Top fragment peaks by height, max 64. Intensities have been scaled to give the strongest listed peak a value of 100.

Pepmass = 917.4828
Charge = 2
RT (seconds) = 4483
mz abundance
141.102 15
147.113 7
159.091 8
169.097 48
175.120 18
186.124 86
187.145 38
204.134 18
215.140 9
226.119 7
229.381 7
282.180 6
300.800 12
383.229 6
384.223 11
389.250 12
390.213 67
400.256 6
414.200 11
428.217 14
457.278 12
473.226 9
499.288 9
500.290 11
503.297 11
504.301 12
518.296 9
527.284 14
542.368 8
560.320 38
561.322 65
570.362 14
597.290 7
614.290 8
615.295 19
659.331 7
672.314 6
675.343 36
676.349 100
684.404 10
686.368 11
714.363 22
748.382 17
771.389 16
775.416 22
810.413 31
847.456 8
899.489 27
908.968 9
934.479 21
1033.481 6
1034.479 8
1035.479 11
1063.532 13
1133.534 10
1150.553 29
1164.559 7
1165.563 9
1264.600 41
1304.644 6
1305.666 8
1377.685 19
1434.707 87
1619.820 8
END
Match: TLK[Carbamidomethyl]GLNSESVTEETLR
Assignment confidence: good
Modified residues: carbamidomethylation on K3; Formula: C76H132N22O30; Calculated mass: 1832.9480 Da; Mass error: +1.7 ppm; Intensity explained: 38%; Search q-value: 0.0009; Protein: Carbamoyl-phosphate synthase [ammonia], mitochondrial (Cps1, P07756); Residues: 890-905; Organism: Rattus norvegicus; Order not fixed by the main ion series: T1-L2, T11-E12, T14-L15
Peaks accounted for: 175.120 y1 | 187.145 a2 | 215.140 b2 | 383.229 b3-NH3 | 389.250 y3 | 400.256 b3 | 457.278 b4 | 473.226 internal EETL | 500.290 y4-H2O | 518.296 y4 | 542.368 a5 | 570.362 b5 | 684.404 b6 | 714.363 b13-H2O^2 | 748.382 y6 | 810.413 y14^2 | 847.456 y7 | 908.968 p-NH3^2 | 934.479 y8 | 1063.532 y9 | 1133.534 y10-NH3 | 1150.553 y10 | 1264.600 y11 | 1377.685 y12 | 1434.707 y13 | 1619.820 y14

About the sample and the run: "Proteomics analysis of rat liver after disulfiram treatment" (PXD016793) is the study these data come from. Organism(s): Rattus norvegicus. Experimental condition: strain: Sprague-Dawley; material: liver; treatment: none (standard diet alone); dose: 0 mg/kg body weight; medium: standard diet; time: 12 weeks. Digestion was done with trypsin. Instrument used: Q Exactive. Fragmentation used: HCD.